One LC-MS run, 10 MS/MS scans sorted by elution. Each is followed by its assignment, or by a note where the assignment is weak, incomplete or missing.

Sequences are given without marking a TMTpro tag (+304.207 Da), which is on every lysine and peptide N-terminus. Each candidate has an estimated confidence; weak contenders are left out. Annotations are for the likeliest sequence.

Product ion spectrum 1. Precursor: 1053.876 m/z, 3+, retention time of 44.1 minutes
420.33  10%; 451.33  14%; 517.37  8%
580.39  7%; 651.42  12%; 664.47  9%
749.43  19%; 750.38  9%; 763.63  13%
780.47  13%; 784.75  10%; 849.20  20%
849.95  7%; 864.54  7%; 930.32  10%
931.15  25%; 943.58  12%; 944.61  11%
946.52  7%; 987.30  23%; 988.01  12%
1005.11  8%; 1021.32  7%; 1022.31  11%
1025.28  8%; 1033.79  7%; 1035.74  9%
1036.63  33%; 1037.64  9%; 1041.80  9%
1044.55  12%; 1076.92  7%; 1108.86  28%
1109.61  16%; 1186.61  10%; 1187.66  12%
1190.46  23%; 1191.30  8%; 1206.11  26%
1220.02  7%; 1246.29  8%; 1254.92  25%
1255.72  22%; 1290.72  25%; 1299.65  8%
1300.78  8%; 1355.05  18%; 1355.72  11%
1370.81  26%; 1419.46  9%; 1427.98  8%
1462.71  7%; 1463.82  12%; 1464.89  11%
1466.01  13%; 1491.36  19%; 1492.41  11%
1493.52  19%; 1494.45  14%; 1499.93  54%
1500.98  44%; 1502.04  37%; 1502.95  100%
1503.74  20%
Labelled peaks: {"y1": 451.33, "y2": 580.39, "y3": 651.42, "y4": 780.47, "y5": 943.58, "y7": 1186.61, "y8": 1299.65, "y9": 1462.71, "y12^2+": 1076.92, "y14^2+": 1206.11, "y17^2+": 1370.81, "b1": 420.33, "b4": 749.43, "b10^2+": 931.15, "b11^2+": 988.01, "b12^2+": 1044.55, "b14^2+": 1190.46, "b16^2+": 1290.72, "b17^2+": 1355.05, "b12-H2O^2+": 1035.74, "b15-H2O^2+": 1246.29, "b4 isotope": 750.38, "y8 isotope": 1300.78}
Match: DLTDEEKQ[Deamidated]EYLNEYEAEK, low, 60%; DLTDEEKQEYLN[Deamidated]EYEAEK, very low, 30%
Source protein: SWI/SNF-related matrix-associated actin-dependent regulator of chromatin subfamily E member 1 (SMARCE1, Q969G3)

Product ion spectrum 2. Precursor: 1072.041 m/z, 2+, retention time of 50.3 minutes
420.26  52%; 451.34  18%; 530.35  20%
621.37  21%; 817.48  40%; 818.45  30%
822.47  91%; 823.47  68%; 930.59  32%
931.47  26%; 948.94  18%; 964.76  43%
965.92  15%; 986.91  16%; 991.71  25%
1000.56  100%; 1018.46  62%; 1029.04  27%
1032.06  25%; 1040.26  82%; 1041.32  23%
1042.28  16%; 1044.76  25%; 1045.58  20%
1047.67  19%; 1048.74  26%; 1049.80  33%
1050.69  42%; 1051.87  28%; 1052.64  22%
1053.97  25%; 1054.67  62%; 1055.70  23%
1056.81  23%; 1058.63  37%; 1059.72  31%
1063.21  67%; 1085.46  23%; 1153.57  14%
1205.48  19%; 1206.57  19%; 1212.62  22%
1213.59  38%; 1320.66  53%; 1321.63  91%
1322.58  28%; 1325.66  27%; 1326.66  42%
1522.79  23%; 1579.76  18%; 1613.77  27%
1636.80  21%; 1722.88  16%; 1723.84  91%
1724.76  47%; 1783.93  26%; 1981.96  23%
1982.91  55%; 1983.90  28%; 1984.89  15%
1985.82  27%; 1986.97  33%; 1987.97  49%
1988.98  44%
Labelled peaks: {"y5": 530.35, "y7": 822.47, "y10": 1213.59, "y11": 1326.66, "y13": 1522.79, "y14": 1579.76, "y15": 1636.80, "y16": 1723.84, "b1": 420.26, "b4": 621.37, "b6": 817.48, "b7": 930.59, "b9": 1206.57, "b10": 1321.63, "b12": 1613.77, "b14": 1783.93, "precursor-H2O^2+": 1063.21, "b10 isotope": 1322.58, "y16 isotope": 1724.76}
Match: DSGGPVLQ[Deamidated]FDYEAVANR, very low, 30%

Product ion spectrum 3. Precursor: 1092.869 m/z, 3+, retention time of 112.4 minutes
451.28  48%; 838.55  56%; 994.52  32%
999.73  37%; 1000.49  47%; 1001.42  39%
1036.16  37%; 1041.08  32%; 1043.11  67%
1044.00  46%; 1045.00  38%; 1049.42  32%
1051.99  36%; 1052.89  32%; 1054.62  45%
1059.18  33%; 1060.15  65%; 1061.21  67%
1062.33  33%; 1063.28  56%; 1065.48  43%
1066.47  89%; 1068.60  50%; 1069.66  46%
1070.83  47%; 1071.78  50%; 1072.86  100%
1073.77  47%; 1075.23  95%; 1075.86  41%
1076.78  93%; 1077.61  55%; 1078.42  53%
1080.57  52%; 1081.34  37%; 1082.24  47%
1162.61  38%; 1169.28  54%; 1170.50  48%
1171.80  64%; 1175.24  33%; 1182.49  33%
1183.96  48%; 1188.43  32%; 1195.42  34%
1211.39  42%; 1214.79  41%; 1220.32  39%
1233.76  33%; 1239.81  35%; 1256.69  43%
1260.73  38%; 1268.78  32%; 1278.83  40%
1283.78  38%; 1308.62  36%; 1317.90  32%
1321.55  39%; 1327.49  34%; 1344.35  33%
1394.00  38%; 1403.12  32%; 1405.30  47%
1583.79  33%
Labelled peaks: {"y10": 1169.28, "y17^2+": 999.73, "b6": 1063.28, "b16^2+": 1082.24}
Match: WVTFPQVDGQWEELSGLDEEQHSVR selected as M+1, very low, 20%; WVTFPQVDGQ[Deamidated]WEELSGLDEEQHSVR, very low, 15%

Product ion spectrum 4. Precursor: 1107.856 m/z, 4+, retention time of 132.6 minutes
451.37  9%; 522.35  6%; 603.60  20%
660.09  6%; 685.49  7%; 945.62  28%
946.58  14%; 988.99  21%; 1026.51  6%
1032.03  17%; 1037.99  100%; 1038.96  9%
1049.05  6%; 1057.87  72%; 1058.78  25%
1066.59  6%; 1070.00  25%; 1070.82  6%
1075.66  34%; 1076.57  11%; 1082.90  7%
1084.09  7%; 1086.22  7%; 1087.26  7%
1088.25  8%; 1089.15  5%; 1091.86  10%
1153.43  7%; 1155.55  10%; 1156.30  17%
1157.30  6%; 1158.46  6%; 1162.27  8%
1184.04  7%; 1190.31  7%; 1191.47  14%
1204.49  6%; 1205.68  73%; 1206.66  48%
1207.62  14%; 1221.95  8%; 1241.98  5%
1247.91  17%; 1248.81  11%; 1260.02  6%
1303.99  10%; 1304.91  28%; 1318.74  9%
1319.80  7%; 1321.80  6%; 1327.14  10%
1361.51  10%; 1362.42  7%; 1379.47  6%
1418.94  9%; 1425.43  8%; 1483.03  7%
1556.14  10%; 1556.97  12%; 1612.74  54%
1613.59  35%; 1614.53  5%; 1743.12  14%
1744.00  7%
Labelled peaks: {"y1": 451.37, "y2": 522.35, "y3": 685.49, "y5": 945.62, "y7": 1205.68, "y7^2+": 603.60, "y8": 1318.74, "y8^2+": 660.09, "y17^2+": 1158.46, "y26^3+": 1260.02, "b12^2+": 1057.87, "b14^2+": 1155.55, "b15^2+": 1191.47, "b16^2+": 1247.91, "b17^2+": 1303.99, "b18^2+": 1361.51, "b21^2+": 1556.14, "b22^2+": 1612.74, "y5 isotope": 946.58, "y7 isotope": 1206.66, "y8 isotope": 1319.80}
Match: YPSYGLNYYQQKPVALINNQFLPYPYYAK, very high, 99%
Backbone bonds with an ion: 13 of 28
Source protein: Kappa-casein (CSN3, P02668)
Order not shown by the fragments: Y1-S3, Y4-K12, P13-V14, N19-F21, P23-Y24, P25-Y26

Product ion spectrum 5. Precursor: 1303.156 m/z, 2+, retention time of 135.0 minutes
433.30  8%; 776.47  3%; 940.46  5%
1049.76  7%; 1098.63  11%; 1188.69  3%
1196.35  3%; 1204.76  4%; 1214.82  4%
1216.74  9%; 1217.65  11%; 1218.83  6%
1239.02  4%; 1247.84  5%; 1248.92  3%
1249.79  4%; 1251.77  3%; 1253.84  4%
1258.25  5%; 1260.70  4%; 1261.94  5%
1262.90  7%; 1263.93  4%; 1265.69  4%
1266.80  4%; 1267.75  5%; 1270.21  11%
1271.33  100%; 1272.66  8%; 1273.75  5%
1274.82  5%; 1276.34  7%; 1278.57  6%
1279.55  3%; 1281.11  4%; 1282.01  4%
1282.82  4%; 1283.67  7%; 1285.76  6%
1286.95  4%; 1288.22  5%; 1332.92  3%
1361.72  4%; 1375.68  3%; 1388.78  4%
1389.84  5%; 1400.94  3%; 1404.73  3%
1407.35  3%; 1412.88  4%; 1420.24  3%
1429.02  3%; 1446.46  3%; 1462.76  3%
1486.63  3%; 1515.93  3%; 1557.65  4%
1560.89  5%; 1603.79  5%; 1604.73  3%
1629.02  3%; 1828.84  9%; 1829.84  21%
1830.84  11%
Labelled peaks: {"y8": 940.46, "y10": 1216.74, "y16": 1828.84, "b1": 433.30, "b4": 776.47, "b9": 1273.75, "b10": 1388.78, "b9 isotope": 1274.82}
Match: QPM[Oxidation]VPESLADYITAAYVEMR selected as M+1, moderate, 70%

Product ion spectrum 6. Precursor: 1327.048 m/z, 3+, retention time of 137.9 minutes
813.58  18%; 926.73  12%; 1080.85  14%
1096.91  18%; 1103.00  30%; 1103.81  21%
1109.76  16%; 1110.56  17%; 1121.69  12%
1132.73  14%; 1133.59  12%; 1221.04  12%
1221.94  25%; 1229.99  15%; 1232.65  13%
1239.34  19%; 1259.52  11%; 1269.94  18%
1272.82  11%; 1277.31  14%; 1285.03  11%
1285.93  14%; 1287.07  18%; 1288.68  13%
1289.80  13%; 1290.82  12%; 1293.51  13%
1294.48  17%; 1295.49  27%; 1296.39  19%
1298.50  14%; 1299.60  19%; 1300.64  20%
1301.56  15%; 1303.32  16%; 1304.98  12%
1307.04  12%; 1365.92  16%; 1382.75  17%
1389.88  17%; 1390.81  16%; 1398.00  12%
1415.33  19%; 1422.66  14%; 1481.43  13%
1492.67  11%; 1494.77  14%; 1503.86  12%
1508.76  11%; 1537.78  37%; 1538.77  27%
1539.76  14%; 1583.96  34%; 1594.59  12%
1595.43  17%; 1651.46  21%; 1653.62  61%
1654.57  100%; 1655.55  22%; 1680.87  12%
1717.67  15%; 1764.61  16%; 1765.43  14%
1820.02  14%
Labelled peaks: {"y8": 1232.65, "y11": 1503.86, "y14": 1820.02, "y20^2+": 1221.94, "y26^2+": 1583.96, "y29^2+": 1764.61, "b4": 813.58, "b9": 1422.66, "b10": 1537.78, "b16^2+": 1080.85, "b20^2+": 1295.49, "b24^2+": 1481.43, "b27^2+": 1651.46, "b10 isotope": 1538.77}
Match: FFVDGQWTHDPSEPIVTSQLGTVN[Deamidated]NIIQVK, low, 40%; FFVDGQWTHDPSEPIVTSQLGTVNN[Deamidated]IIQVK, very low, 30%; FFVDGQWTHDPSEPIVTSQLGTVNNIIQ[Deamidated]VK, very low, 10%

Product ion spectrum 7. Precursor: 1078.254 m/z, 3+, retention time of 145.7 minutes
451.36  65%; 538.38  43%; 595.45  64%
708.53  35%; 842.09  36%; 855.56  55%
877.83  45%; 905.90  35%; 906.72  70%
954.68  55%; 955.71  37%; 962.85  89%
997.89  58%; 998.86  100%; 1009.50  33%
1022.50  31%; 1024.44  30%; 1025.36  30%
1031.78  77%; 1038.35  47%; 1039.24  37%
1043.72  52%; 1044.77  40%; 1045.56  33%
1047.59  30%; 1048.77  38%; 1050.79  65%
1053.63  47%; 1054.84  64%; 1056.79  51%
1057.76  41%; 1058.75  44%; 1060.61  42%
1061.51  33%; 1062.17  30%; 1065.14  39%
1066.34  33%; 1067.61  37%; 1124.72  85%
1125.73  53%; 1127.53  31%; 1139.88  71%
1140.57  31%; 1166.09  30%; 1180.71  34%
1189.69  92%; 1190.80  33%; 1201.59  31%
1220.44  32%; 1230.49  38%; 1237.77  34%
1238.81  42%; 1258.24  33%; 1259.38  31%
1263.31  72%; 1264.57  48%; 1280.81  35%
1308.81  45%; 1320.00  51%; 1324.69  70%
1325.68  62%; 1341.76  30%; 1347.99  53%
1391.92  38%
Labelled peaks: {"y1": 451.36, "y2": 538.38, "y3": 595.45, "y4": 708.53, "y5": 855.56, "y7": 1067.61, "y8": 1124.72, "y9": 1237.77, "y10": 1308.81, "b9": 1324.69, "b13^2+": 842.09, "b14^2+": 877.83, "b15^2+": 905.90, "b16^2+": 962.85, "b18^2+": 1054.84, "b20^2+": 1139.88, "b24^2+": 1347.99, "y6 or y17^2+": 954.68, "y8 isotope": 1125.73, "b9 isotope": 1325.68}
Match: TNLYQDDAVTGEAAGLALGLVM[Oxidation]LGSK selected as M+1, low, 40%; TN[Deamidated]LYQDDAVTGEAAGLALGLVM[Oxidation]LGSK, very low, 25%; TNLYQ[Deamidated]DDAVTGEAAGLALGLVM[Oxidation]LGSK, very low, 15%

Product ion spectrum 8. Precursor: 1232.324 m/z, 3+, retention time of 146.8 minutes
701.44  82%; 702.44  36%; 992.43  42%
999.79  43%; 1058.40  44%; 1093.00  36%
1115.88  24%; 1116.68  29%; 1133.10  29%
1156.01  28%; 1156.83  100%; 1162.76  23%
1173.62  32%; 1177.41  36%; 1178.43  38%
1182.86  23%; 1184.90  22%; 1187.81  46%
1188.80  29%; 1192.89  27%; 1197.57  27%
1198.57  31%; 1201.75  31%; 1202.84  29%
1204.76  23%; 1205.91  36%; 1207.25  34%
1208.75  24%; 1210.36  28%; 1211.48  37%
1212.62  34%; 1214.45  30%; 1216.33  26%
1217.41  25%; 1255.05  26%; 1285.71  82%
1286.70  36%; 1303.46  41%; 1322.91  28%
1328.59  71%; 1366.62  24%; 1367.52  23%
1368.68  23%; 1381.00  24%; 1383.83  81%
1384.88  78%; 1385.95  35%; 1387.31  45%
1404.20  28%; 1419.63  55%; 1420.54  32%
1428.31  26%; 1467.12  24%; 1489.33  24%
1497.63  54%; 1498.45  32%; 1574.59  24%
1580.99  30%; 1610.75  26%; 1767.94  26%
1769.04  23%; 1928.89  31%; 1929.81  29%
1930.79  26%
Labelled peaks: {"y6": 701.44, "y11": 1198.57, "y12": 1285.71, "y21^2+": 1058.40, "y23^2+": 1156.01, "y24^2+": 1205.91, "b8": 1187.81, "b10": 1383.83, "b14": 1767.94, "b25^2+": 1419.63, "b27^2+": 1497.63, "y6 isotope": 702.44, "b8 isotope": 1188.80, "y12 isotope": 1286.70, "b10 isotope": 1384.88, "b14 isotope": 1769.04}
Match: IPLPLDSFPVPVSTPEGLGTSSNNLGVPATEQR selected as M+1, low, 60%; IPLPLDSFPVPVSTPEGLGTSSNN[Deamidated]LGVPATEQR, very low, 15%; IPLPLDSFPVPVSTPEGLGTSSN[Deamidated]NLGVPATEQR, very low, 15%
Source protein: Centrosomal protein of 78 kDa (CEP78, Q5JTW2)

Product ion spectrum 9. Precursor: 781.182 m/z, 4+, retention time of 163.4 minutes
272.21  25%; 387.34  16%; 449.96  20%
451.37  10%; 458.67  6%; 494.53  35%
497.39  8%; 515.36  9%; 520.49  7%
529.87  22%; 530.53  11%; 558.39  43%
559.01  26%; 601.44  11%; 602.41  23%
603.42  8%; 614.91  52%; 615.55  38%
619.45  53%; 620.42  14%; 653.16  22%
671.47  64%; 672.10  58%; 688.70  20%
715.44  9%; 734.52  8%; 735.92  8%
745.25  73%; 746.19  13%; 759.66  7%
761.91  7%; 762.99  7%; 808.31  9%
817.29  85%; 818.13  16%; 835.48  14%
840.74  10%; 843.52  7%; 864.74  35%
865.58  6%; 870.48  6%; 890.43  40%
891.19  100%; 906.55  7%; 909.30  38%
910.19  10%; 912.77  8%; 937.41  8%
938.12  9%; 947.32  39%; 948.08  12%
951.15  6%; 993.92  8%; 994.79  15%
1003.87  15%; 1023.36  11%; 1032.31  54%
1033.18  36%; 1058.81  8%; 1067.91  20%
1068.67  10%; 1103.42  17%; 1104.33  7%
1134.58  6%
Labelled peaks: {"y2": 272.21, "y3": 387.34, "y4": 515.36, "y5": 602.41, "y6": 715.44, "y7": 843.52, "y10": 1134.58, "y12^2+": 653.16, "y14^2+": 745.25, "y17^2+": 890.43, "y18^2+": 947.32, "y19^2+": 1003.87, "y20^2+": 1032.31, "y21^2+": 1067.91, "y22^2+": 1103.42, "b3": 520.49, "b4": 619.45, "b17^2+": 909.30, "y4-H2O": 497.39, "b4-H2O": 601.44, "b16-H2O^2+": 864.74, "b15^2+ or y16^2+": 817.29, "y5 isotope": 603.42, "b4 isotope": 620.42}
Match: AGSVPSLAAGLLFGSLAGLGAYQLSQDPR selected as M+1, high, 95%
Backbone bonds with an ion: 17 of 28
Source protein: Transmembrane protein 14C (TMEM14C, Q9P0S9)
Order not shown by the fragments: A1-S3, P5-L7, F13-S15, L16-A17, G18-L19, G20-Y22, P28-R29

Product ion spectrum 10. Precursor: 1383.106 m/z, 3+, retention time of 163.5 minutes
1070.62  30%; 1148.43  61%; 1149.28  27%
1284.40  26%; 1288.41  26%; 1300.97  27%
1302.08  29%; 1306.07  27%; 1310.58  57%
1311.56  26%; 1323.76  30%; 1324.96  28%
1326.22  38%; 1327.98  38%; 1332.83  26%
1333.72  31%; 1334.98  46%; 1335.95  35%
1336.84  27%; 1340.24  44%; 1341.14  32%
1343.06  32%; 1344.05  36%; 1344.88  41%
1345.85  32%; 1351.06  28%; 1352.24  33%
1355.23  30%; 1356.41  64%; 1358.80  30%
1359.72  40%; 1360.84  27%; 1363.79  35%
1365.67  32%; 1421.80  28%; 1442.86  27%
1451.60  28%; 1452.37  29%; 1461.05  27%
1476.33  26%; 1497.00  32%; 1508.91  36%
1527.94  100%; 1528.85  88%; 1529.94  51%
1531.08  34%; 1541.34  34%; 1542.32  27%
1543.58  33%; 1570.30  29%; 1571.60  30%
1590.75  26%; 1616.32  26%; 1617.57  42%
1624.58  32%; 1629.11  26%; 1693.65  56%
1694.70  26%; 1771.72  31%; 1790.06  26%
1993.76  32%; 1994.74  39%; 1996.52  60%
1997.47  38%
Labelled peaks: {"y14": 1527.94, "y18^2+": 1148.43, "y21^2+": 1300.97, "y22^2+": 1344.05, "y24^2+": 1451.60, "y29^2+": 1693.65, "y31^2+": 1771.72, "b12": 1461.05, "b20^2+": 1310.58, "b22^2+": 1452.37, "b23^2+": 1508.91, "b11 or b21^2+": 1359.72, "y14 isotope": 1528.85}
Match: SLTGVVN[Deamidated]AQALTSAFSPHTKPWIGLAEALGTLMR, very low, 25%; SLTGVVNAQ[Deamidated]ALTSAFSPHTKPWIGLAEALGTLMR, very low, 20%; SLTGVVNAQALTSAFSPHTKPWIGLAEALGTLMR selected as M+1, very low, 20%

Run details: Species sampled: Homo sapiens. Enzymatic digestion was performed using trypsin. Fragmentation by CID; spectra measured on Orbitrap Fusion Lumos. Fragment masses are of low resolution, good to about 0.5 m/z.